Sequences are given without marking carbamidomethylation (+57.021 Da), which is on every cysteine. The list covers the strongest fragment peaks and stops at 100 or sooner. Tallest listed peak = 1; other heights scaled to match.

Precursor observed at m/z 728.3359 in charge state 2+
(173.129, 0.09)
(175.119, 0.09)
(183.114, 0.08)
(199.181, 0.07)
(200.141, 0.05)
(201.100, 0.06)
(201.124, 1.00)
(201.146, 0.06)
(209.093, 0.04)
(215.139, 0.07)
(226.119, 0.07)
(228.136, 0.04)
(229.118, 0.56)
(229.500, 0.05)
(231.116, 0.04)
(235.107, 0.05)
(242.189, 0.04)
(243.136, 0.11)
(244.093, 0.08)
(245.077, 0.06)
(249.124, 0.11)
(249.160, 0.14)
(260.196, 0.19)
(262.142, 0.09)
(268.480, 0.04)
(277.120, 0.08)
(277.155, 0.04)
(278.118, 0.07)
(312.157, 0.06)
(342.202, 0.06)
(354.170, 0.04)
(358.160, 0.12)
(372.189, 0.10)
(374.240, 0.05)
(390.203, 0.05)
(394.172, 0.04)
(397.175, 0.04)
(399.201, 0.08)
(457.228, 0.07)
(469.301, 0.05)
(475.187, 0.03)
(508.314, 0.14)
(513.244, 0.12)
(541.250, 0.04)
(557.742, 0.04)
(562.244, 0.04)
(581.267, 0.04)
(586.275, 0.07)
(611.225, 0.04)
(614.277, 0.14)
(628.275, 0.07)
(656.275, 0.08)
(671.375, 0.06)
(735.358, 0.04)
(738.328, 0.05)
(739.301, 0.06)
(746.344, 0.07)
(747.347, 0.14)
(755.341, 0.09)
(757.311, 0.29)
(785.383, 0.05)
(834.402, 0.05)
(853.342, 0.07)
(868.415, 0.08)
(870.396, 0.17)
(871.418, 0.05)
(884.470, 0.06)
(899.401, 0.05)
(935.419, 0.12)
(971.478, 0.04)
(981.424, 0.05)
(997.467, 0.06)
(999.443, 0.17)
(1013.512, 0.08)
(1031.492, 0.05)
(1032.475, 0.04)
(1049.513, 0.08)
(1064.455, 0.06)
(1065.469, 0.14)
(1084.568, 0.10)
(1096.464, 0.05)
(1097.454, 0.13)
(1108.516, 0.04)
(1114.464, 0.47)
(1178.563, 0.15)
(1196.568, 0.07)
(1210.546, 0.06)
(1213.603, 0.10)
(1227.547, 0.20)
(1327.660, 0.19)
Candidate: DIIDEIEDNHDK
Conf.: secure, 99%
Modifications: none; Intensity explained: 48%; Bond coverage: 9 of 11
Labelled peaks:
mz,ion
201.124,a2
215.139,internal EI-28
229.118,b2
243.136,internal EI
245.077,internal DE
262.142,y2
342.202,b3
358.160,internal IDE
399.201,y3
457.228,b4
513.244,y4
557.742,y9(2+)
586.275,b5
614.277,y10(2+)
628.275,y5
739.301,y6-18
757.311,y6
870.396,y7
981.424,y8-18
999.443,y8
1096.464,y9-18
1097.454,y9-17
1114.464,y9
1210.546,y10-17
1227.547,y10

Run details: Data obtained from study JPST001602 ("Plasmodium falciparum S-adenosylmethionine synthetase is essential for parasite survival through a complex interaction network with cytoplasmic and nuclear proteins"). Sample details: organism: Plasmodium falciparum; strain: NF54; extract: streptavidin pull-down of biotinylated proteins; method: nanoLC-MS/MS Orbitrap Exploris 480 DDA positive mode. Protein digestion was performed with trypsin. Precursors were fragmented using HCD.